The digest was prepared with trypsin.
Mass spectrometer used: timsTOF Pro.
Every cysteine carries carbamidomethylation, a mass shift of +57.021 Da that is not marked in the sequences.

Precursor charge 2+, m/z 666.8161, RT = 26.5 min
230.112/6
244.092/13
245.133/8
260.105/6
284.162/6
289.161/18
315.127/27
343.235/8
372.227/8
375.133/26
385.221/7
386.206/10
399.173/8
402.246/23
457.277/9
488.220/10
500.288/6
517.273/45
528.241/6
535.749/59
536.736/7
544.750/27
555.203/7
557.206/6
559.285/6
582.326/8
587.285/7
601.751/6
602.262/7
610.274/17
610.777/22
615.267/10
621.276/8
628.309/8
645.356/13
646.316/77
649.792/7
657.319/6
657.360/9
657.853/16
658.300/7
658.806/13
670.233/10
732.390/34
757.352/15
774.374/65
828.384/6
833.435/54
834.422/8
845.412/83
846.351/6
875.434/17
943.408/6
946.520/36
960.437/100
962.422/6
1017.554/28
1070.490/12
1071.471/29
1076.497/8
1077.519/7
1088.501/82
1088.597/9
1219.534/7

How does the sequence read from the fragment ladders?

The neutral mass calculated from the precursor m/z 666.8161 and charge 2+ is 1331.618 Da.

The y series is read from the C-terminus and starts from water plus a proton (19.018):
y2 289.161: +270.143 = a gap consistent with N + R
y3 402.246: +113.085 = L/I
y4 517.273: +115.027 = D
y5 646.316: +129.043 = E
y6 774.374: +128.058 = Q
y7 845.412: +71.038 = A
y8 960.437: +115.025 = D
y9 1088.501: +128.064 = Q
y10 1219.534: +131.033 = M
Remaining mass between the last y ion and MH+: 113.09 = L/I

From a start of one proton (1.007), the b ions read from the N-terminal end:
b2 245.133: +244.126 = a gap consistent with F + P, or L/I + M
b4 488.220: +243.087 = a gap consistent with D + Q, or E + N, or G + W

Combined: LMQDAQEDL{270.143}. These steps give only the mass of each gap. Mass does not tell L from I, so L stands for either.

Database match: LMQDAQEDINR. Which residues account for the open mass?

270.143: NR, 270.144 by calculation
The peptide's calculated mass is 1331.614 Da.

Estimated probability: 99%
Ion assignments: y8 (960.437), y7 (845.412), y9 (1088.501), y5 (646.316), y6 (774.374), y9-18^2 (535.749), y4 (517.273), y9-17 (1071.471), y9^2 (544.750), QDA internal (315.127), MQD internal (375.133), y3 (402.246), y10^2+i (610.777), y2 (289.161), y10^2 (610.274), y6-17 (757.352), QD internal (244.092), y9-18 (1070.490), b4 (488.220), b2 (245.133), y5-18 (628.309), y10 (1219.534), parent-17^2 (658.300), y3-17 (385.221), y10-17^2 (601.751), MQ internal (260.105), y8-17 (943.408), y7-17 (828.384)